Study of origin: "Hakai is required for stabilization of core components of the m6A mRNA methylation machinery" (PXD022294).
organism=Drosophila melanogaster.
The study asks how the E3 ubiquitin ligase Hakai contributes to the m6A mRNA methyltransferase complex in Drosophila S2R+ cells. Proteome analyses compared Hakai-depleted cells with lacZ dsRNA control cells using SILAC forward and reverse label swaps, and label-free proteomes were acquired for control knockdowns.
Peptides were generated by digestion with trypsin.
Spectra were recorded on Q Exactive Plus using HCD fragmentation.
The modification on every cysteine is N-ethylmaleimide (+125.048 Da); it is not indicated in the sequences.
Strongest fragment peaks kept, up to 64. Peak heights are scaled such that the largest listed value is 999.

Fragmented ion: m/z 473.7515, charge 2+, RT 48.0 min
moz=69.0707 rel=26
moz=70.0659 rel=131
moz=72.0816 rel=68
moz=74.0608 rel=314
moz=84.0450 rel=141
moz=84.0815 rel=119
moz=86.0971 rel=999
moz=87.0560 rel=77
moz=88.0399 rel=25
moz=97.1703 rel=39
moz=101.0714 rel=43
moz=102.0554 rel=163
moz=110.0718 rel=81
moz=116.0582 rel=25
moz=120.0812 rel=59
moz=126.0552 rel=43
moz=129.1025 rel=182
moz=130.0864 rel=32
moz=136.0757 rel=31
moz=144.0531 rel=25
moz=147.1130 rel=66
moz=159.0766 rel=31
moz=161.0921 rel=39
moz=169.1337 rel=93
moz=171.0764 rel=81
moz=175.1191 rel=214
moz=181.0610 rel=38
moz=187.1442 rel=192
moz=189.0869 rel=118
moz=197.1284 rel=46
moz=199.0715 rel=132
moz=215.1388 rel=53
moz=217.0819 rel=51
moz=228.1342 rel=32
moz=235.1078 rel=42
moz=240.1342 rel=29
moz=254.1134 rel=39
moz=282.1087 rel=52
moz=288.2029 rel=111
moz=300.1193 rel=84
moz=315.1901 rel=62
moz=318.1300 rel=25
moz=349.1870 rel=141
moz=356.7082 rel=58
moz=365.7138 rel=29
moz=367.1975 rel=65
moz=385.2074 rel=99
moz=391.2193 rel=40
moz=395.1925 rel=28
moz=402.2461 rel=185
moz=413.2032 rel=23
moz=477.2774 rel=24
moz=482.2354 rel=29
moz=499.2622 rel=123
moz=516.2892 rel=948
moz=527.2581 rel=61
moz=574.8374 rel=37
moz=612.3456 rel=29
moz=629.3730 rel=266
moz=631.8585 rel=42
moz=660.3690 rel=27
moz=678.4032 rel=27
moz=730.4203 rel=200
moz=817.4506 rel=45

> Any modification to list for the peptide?
No, there is none to report.

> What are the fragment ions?
74.06 imm(T)
84.05 imm(E-H2O)
86.10 imm(L/I)
87.06 imm(N)
102.06 a1
175.12 y1
187.14 internal-TI-CO
189.09 a2
197.13 internal-TI-H2O
199.07 b2-H2O
215.14 internal-TI
217.08 b2
228.13 internal-IN
288.20 y2
300.12 b3-H2O
315.19 y5²⁺
318.13 b3
356.71 y6-H2O²⁺
365.71 y6²⁺
402.25 y3
413.20 b4-H2O
499.26 y4-NH3
516.29 y4
612.35 y5-NH3
629.37 y5
730.42 y6
817.45 y7

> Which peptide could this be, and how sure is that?
ESTINNLR (99%)

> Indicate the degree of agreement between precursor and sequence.
Compared with the calculated m/z (473.7513), the error amounts to +0.5 ppm.

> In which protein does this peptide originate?
Uncharacterized protein, isoform C (Dmel\CG30122, E1JGL8), residues 842 to 849; the same sequence is also encoded elsewhere (other genes: 4).

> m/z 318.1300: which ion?
The peak at m/z 318.1300 comes from b3, that is, the first 3 residues (EST), charge 1+.